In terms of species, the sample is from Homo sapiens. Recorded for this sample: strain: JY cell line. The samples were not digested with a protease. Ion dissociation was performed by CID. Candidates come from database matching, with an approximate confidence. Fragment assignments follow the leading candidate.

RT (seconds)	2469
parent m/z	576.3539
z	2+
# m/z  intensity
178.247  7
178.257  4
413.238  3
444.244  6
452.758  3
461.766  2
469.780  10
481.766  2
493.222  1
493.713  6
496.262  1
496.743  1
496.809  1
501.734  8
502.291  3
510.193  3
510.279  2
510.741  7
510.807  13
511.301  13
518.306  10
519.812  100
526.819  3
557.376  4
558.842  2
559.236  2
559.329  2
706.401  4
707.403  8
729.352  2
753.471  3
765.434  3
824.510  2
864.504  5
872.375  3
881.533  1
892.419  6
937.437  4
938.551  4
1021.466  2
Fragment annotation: y5 (557.376) | y10++ (526.819) | b8 (765.434) | b9 (864.504) | b10++ (510.807) | y7-NH3 (753.471) | y8-NH3 (824.510) | y9-NH3 (938.551) | y9-NH3++ (469.780) | y10-NH3++ (518.306) | b10-NH3++ (502.291) | int(PNAGR) (496.262)
Interpretation: VPNAGRGLVRL, very high, 99%
Chemical formula: C50H90N18O13 | Calculated monoisotopic mass: 1150.6935 Da | Precursor mass error: -0.2 ppm | From protein: DNA repair nuclease/redox regulator APEX1 (APEX1, P27695) | Residues: 172-182 | Species: Homo sapiens | Precursor neutral mass: 1150.693 Da